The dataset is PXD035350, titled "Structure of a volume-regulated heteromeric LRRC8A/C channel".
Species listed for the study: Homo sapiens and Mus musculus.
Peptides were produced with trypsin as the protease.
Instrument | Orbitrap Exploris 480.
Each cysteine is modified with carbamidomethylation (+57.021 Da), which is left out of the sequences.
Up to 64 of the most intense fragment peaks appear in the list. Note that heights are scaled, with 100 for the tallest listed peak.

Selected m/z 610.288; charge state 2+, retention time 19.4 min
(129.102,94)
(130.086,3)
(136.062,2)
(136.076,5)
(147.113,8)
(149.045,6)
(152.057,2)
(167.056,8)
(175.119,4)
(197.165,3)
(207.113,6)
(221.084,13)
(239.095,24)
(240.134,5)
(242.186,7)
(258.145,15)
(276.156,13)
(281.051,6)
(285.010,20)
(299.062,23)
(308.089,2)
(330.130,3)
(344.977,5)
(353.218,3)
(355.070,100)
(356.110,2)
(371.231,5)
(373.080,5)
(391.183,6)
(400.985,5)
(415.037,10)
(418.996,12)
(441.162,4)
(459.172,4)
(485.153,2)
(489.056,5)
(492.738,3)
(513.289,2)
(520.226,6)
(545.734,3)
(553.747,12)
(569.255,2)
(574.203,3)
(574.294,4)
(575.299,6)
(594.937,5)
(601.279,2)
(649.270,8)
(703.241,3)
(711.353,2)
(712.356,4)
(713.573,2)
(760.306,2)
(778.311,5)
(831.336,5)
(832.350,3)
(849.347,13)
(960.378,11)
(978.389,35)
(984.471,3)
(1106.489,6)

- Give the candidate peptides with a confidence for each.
  IKEAEEEDEK [99%]

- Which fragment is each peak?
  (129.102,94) y1-H2O+
(130.086,3) y1-NH3+
(136.062,2) ?
(136.076,5) ?
(147.113,8) y1+
(149.045,6) ?
(152.057,2) ?
(167.056,8) ?
(175.119,4) ?
(197.165,3) ?
(207.113,6) ?
(221.084,13) ?
(239.095,24) ?
(240.134,5) ?
(242.186,7) b2+
(258.145,15) y2-H2O+
(276.156,13) y2+
(281.051,6) ?
(285.010,20) ?
(299.062,23) ?
(308.089,2) ?
(330.130,3) internal EAE
(344.977,5) ?
(353.218,3) b3-H2O+
(355.070,100) ?
(356.110,2) ?
(371.231,5) b3+
(373.080,5) ?
(391.183,6) y3+
(400.985,5) ?
(415.037,10) ?
(418.996,12) ?
(441.162,4) ?
(459.172,4) internal EAEE
(485.153,2) ?
(489.056,5) ?
(492.738,3) ?
(513.289,2) ?
(520.226,6) y4+
(545.734,3) ?
(553.747,12) y9++
(569.255,2) ?
(574.203,3) ?
(574.294,4) ?
(575.299,6) ?
(594.937,5) ?
(601.279,2) prec-H2O++
(649.270,8) y5+
(703.241,3) ?
(711.353,2) ?
(712.356,4) ?
(713.573,2) ?
(760.306,2) y6-H2O+
(778.311,5) y6+
(831.336,5) y7-H2O+
(832.350,3) ?
(849.347,13) y7+
(960.378,11) y8-H2O+
(978.389,35) y8+
(984.471,3) ?
(1106.489,6) y9+

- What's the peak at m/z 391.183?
  The ion y3+ gives the peak at m/z 391.183; it corresponds to the last 3 residues (DEK), charge 1+.